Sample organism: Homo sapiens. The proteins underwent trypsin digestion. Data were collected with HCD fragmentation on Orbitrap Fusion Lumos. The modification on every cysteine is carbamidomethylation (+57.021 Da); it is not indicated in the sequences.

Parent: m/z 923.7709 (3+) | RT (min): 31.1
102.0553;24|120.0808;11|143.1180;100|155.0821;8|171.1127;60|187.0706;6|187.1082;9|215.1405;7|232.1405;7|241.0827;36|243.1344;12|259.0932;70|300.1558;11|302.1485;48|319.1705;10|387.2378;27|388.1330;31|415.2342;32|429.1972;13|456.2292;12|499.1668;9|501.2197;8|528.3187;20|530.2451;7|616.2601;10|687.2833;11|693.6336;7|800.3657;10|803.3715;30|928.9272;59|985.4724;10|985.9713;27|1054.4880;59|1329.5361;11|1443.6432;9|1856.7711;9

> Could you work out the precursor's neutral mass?
Take the m/z, subtract 1.00728, multiply what remains by 3, and you get 2768.291 Da.

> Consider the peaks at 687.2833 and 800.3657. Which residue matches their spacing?
Subtraction gives 113.0824, which matches the residue mass of leucine or isoleucine (L/I) (113.0841).

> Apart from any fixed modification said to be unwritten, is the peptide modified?
No, there is none to report.

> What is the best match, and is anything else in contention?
{"GIEEEEILPGFILCDPNNLCHSGR": "99%"}

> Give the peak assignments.
imm. E 102.0553, imm. F 120.0808, a2+ 143.1180, PG internal 155.0821, b2+ 171.1127, IE-CO internal 215.1405, y2+ 232.1405, EE-H2O internal 241.0827, IE internal 243.1344, EE internal 259.0932, b3+ 300.1558, y3-NH3+ 302.1485, y3+ 319.1705, EEE internal 388.1330, LPGF internal 415.2342, b4+ 429.1972, y4+ 456.2292, IEEE internal 501.2197, PGFIL internal 528.3187, y5+ 616.2601, b6+ 687.2833, b7+ 800.3657, y16++ 928.9272, y17++ 985.4724, y9+ 1054.4880, y11+ 1329.5361

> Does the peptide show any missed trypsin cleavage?
No site was missed.

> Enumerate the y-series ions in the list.
y2, y3, y4, y5, y9, y11, y16 and y17.